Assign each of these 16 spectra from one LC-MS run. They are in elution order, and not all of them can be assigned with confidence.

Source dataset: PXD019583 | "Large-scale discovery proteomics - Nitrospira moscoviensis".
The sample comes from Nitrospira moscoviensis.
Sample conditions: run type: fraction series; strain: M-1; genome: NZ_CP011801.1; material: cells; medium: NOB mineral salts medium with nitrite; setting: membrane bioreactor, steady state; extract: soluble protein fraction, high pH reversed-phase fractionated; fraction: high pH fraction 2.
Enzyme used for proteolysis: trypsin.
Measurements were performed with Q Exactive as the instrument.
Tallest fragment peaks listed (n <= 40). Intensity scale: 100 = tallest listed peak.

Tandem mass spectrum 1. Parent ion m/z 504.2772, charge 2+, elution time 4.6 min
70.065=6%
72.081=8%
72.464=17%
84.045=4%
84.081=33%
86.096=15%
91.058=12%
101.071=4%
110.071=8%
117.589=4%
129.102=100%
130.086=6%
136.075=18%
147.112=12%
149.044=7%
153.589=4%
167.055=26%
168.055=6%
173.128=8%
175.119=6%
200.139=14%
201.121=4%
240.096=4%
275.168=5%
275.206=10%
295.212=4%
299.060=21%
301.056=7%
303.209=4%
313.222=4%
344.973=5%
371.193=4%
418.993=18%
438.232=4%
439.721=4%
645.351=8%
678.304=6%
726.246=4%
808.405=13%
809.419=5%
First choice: AKIQEYQK (probable, 85%)
Monoisotopic mass: 1006.5447 Da | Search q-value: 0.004 | Protein: Putative Periplasmic chaperone Skp (NITMOv2_1689, A0A0K2GB62) | Species: Nitrospira moscoviensis | Order not shown by the fragments: A1-K2, Q4-E5
Identified fragments: 147.112 (y(1) +K), 275.168 (y(2) +Q), 438.232 (y(3) +Y), 808.405 (y(6) +IQE), 200.139 (b(2) +AK), 313.222 (b(3) +I), 129.102 (y(1)-H2O), 130.086 (y(1)-NH3), 678.304 (y(5)-NH3), 295.212 (b(3)-H2O), 371.193 (internal IQE), 84.045 (imm E-H2O), 84.081 (imm K-NH3), 86.096 (imm L/I), 101.071 (imm Q), 136.075 (imm Y)

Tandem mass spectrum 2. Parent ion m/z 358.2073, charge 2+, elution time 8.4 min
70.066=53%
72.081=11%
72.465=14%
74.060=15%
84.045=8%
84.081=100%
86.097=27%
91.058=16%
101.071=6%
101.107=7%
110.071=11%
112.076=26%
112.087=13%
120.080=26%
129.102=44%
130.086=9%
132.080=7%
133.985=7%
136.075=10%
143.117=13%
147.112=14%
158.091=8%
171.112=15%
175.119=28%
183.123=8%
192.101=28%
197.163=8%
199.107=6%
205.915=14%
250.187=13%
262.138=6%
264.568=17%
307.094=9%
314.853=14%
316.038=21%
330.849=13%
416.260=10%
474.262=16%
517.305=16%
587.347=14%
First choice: TPTGALR (uncertain, 40%)
Identified fragments: 175.119 (y(1) +R), 416.260 (y(4) +GAL), 517.305 (y(5) +T), 199.107 (b(2) +TP), 158.091 (y(1)-NH3), 74.060 (a(1)), 171.112 (a(2)), 70.066 (imm P), 86.097 (imm L/I), 112.087 (imm R-NH3)

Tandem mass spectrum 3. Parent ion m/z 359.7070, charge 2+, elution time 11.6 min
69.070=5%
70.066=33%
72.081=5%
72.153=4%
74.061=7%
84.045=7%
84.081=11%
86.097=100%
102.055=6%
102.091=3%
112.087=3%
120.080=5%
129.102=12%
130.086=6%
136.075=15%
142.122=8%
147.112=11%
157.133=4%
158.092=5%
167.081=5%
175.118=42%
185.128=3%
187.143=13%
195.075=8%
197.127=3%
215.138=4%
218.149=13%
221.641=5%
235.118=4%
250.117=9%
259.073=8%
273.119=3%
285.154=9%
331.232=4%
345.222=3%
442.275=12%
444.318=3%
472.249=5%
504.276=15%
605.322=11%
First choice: unidentified

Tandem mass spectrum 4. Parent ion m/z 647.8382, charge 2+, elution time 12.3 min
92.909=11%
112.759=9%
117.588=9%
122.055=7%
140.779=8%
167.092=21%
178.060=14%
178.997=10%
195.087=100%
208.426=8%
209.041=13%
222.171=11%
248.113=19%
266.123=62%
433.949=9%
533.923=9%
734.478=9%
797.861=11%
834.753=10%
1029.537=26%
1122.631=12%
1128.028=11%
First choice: GHAPGAVTVTQEK (uncertain, 60%)
Identified fragments: 1029.537 (y(10)), 195.087 (b(2) +GH), 266.123 (b(3) +A), 248.113 (b(3)-H2O), 167.092 (a(2))

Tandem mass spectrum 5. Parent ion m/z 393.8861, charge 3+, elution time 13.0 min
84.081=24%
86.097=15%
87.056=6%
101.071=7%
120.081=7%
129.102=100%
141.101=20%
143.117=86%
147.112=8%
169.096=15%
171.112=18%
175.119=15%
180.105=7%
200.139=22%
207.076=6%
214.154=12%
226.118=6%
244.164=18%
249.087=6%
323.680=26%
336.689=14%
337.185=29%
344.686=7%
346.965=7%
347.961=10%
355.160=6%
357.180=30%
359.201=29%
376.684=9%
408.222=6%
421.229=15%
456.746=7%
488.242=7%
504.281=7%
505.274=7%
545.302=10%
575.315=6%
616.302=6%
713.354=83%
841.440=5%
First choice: AVPAKPQEPSR (secure, 99%)
Monoisotopic mass: 1178.6408 Da | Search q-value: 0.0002 | Protein: Uncharacterized protein (NITMOv2_1058, A0A0K2G9F8) | Species: Nitrospira moscoviensis | Order not shown by the fragments: A1-V2, P9-S10
Identified fragments: 175.119 (y(1) +R), 359.201 (y(3) +PS), 180.105 (y(3)++), 488.242 (y(4) +E), 616.302 (y(5) +Q), 713.354 (y(6) +P), 357.180 (y(6)++), 841.440 (y(7) +K), 421.229 (y(7)++), 456.746 (y(8)++ +A), 505.274 (y(9)++ +P), 337.185 (y(9)+++), 171.112 (b(2) +AV), 143.117 (a(2)), 141.101 (internal PA-CO), 169.096 (internal PA), 200.139 (internal AK), 226.118 (internal PQ), 355.160 (internal PQE), 84.081 (imm K-NH3), 101.071 (imm Q)

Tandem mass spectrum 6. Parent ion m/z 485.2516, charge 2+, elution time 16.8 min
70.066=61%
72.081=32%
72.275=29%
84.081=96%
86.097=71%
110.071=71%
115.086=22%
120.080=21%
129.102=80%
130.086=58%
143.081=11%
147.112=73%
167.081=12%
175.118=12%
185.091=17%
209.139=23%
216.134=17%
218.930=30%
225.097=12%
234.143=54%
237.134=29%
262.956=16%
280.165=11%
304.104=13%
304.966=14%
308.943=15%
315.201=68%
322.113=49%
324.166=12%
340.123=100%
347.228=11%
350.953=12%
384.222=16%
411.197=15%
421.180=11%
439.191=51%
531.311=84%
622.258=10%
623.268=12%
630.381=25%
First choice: DSHVPSISK (secure, 99%)
Monoisotopic mass: 968.4927 Da | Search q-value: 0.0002 | Protein: Putative Transposon Tn7 transposition protein TnsB (NITMOv2_0119, A0A0K2GJK8) | Species: Nitrospira moscoviensis | Order not shown by the fragments: D1-S2, P5-S6
Identified fragments: 147.112 (y(1) +K), 234.143 (y(2) +S), 347.228 (y(3) +I), 531.311 (y(5) +PS), 630.381 (y(6) +V), 384.222 (y(7)++ +H), 340.123 (b(3) +DSH), 439.191 (b(4) +V), 129.102 (y(1)-H2O), 130.086 (y(1)-NH3), 216.134 (y(2)-H2O), 322.113 (b(3)-H2O), 421.180 (b(4)-H2O), 411.197 (a(4)), 167.081 (internal PS-H2O), 185.091 (internal PS), 209.139 (internal HV-CO), 225.097 (internal SH), 237.134 (internal HV), 324.166 (internal SHV), 70.066 (imm P), 72.081 (imm V), 84.081 (imm K-NH3), 86.097 (imm L/I), 110.071 (imm H)

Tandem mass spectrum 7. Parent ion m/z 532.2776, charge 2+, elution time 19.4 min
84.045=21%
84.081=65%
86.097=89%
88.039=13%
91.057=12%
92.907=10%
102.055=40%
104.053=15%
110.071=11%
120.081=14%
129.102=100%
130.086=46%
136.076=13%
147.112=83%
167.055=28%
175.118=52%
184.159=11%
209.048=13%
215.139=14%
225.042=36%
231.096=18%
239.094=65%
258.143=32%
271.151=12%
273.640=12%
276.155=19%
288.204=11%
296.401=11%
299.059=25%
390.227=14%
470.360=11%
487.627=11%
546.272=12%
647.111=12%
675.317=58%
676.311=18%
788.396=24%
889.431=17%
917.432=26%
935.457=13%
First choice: NRFQELEK (favoured, 80%)
Identified fragments: 147.112 (y(1) +K), 276.155 (y(2) +E), 271.151 (b(2) +NR), 546.272 (b(4) +FQ), 273.640 (b(4)++), 675.317 (b(5) +E), 788.396 (b(6) +L), 917.432 (b(7) +E), 129.102 (y(1)-H2O), 130.086 (y(1)-NH3), 258.143 (y(2)-H2O), 390.227 (a(3)), 84.045 (imm E-H2O), 84.081 (imm K-NH3), 86.097 (imm L/I), 102.055 (imm E), 120.081 (imm F)

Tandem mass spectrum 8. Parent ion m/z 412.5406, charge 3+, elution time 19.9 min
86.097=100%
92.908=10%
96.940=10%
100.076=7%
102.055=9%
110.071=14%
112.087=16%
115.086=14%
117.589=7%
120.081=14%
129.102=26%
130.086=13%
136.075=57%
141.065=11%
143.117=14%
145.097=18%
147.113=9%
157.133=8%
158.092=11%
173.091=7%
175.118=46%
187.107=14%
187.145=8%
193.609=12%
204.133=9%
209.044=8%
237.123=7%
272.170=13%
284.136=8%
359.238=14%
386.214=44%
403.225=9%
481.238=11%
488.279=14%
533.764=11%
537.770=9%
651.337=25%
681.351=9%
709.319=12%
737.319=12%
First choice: TDRYGGSIPNR (probable, 90%)
Monoisotopic mass: 1234.6054 Da | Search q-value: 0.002 | Protein: N-ethylmaleimide reductase (nemA, A0A0K2G676) | Species: Nitrospira moscoviensis | Order not shown by the fragments: T1-S7, P9-N10
Identified fragments: 175.118 (y(1) +R), 386.214 (y(3) +PN), 193.609 (y(3)++), 737.319 (b(7)), 158.092 (y(1)-NH3), 86.097 (imm L/I), 112.087 (imm R-NH3), 136.075 (imm Y)

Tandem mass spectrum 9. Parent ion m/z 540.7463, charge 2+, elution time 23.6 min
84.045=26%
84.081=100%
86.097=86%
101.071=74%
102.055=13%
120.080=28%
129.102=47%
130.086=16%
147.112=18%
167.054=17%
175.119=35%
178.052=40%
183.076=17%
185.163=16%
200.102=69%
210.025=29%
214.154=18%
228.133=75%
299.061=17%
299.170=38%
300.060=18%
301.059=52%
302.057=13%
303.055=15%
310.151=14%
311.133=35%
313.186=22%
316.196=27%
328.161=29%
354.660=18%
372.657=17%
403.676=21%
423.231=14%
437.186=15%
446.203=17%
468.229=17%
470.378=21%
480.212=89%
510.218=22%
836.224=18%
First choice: no reliable match

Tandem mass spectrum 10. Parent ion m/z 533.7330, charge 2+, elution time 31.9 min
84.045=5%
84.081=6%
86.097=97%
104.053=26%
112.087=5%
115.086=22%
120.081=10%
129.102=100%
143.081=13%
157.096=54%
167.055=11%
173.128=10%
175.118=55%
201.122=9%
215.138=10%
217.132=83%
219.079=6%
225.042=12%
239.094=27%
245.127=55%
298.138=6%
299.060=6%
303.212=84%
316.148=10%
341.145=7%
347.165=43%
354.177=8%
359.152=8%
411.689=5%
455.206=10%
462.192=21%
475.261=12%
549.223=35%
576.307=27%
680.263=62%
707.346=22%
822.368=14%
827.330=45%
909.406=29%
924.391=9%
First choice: unidentified

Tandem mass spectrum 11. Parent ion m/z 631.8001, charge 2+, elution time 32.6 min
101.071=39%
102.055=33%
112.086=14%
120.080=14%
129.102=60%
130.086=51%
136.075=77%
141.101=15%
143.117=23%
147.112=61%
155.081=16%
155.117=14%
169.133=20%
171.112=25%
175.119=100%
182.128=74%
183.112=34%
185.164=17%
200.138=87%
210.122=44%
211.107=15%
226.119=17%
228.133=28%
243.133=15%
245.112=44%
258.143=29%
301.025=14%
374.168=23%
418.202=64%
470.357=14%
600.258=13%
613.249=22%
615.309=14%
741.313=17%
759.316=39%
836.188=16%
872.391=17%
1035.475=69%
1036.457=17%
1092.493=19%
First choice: QVYLEPDQDR (favoured, 65%)
Identified fragments: 175.119 (y(1) +R), 418.202 (y(3) +QD), 759.316 (y(6) +EPD), 1035.475 (y(8) +YL), 228.133 (b(2) +QV), 613.249 (y(5)-NH3), 741.313 (y(6)-H2O), 210.122 (b(2)-H2O), 211.107 (b(2)-NH3), 374.168 (b(3)-NH3), 615.309 (b(5)-H2O), 101.071 (a(1)), 200.138 (a(2)), 243.133 (internal LE), 102.055 (imm E), 112.086 (imm R-NH3), 136.075 (imm Y)

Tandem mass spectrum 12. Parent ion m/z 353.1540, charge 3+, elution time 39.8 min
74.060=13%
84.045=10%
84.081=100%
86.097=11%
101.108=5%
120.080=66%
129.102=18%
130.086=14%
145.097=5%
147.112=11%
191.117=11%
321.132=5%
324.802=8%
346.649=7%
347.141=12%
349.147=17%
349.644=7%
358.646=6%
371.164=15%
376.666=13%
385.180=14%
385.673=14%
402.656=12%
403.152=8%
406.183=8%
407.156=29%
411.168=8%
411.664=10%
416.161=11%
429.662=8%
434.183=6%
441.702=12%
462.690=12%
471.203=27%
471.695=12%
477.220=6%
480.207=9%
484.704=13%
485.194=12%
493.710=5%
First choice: unidentified

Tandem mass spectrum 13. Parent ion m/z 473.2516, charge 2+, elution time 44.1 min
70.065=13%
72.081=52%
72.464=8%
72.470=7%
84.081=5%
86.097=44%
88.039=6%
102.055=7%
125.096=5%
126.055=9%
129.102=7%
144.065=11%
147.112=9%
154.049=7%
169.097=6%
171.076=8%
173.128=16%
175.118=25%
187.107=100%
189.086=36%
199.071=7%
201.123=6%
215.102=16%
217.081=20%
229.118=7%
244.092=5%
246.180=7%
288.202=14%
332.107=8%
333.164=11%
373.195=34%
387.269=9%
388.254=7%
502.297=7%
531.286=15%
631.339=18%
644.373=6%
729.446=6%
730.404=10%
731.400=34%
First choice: DVSLNELR (secure, 99%)
Monoisotopic mass: 944.4927 Da | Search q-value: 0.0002 | Protein: N-acetyl-gamma-glutamyl-phosphate reductase (argC, A0A0K2GB54) | Species: Nitrospira moscoviensis | Order not shown by the fragments: D1-V2, N5-E6
Identified fragments: 175.118 (y(1) +R), 288.202 (y(2) +L), 531.286 (y(4) +NE), 644.373 (y(5) +L), 731.400 (y(6) +S), 215.102 (b(2) +DV), 88.039 (a(1)), 187.107 (a(2)), 173.128 (internal SL-CO), 201.123 (internal SL), 244.092 (internal NE), 72.081 (imm V), 86.097 (imm L/I), 102.055 (imm E)

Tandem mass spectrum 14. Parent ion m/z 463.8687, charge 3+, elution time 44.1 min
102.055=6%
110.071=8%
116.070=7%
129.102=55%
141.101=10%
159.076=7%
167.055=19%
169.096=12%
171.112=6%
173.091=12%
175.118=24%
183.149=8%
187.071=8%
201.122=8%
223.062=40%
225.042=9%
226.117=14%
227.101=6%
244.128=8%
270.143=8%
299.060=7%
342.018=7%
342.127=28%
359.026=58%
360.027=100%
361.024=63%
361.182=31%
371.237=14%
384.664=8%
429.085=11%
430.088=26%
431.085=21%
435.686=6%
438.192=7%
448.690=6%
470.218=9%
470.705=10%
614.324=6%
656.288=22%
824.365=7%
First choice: unassigned

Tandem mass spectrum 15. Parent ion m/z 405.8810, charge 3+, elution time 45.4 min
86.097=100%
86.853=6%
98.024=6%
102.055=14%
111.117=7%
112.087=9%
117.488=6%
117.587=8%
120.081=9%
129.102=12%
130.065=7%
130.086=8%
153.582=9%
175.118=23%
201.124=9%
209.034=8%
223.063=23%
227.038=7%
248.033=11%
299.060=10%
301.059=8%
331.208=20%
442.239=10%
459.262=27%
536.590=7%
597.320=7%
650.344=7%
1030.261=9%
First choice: TDLGQEIQGVR (probable, 90%)
Monoisotopic mass: 1214.6255 Da | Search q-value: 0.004 | Protein: Uncharacterized protein (NITMOv2_4420, A0A0K2GIM0) | Species: Nitrospira moscoviensis | Order not shown by the fragments: T1-I7, G9-V10
Identified fragments: 175.118 (y(1) +R), 331.208 (y(3) +GV), 459.262 (y(4) +Q), 442.239 (y(4)-NH3), 86.097 (imm L/I), 102.055 (imm E), 112.087 (imm R-NH3)

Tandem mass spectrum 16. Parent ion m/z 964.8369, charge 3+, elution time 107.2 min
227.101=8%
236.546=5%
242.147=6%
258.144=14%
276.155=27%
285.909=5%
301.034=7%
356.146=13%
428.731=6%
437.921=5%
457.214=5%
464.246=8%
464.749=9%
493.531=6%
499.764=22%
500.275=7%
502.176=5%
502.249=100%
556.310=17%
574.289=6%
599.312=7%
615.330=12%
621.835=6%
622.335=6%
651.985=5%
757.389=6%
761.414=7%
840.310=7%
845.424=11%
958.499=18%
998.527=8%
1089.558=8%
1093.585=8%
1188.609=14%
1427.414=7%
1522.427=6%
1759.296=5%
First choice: unassigned